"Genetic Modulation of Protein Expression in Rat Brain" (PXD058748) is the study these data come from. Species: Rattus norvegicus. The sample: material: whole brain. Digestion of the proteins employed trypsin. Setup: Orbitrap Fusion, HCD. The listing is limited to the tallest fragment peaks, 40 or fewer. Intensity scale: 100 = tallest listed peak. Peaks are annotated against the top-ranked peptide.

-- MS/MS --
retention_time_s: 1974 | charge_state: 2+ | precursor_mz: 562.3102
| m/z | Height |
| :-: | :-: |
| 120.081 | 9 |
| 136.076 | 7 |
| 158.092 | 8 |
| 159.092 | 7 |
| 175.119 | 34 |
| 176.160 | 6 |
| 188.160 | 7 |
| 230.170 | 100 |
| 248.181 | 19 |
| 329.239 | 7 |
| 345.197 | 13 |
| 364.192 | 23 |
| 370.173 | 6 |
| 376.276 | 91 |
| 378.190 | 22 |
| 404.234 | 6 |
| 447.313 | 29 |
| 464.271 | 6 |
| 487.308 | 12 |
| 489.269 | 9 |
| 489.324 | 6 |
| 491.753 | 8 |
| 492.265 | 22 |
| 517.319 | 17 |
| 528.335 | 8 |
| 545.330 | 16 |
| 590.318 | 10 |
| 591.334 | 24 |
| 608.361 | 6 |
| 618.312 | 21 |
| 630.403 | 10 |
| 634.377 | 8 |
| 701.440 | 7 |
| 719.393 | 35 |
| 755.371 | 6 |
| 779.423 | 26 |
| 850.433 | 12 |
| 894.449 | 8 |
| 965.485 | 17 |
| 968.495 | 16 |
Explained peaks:
y1+: 175.119
y6+: 779.423
b1+: 345.197
b2+: 492.265
b3+: 591.334
b4+: 719.393
b5+: 850.433
y1-NH3+: 158.092
a2+: 464.271
imm F: 120.081
cleaved tag: 230.170
Leading candidate: (tmt)-DFVQMVR
Confidence in the match: 99%
Also possible: n/a
Formula: C47[13C]4H83N12[15N]O13S
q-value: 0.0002
Order not fixed by the main ion series: none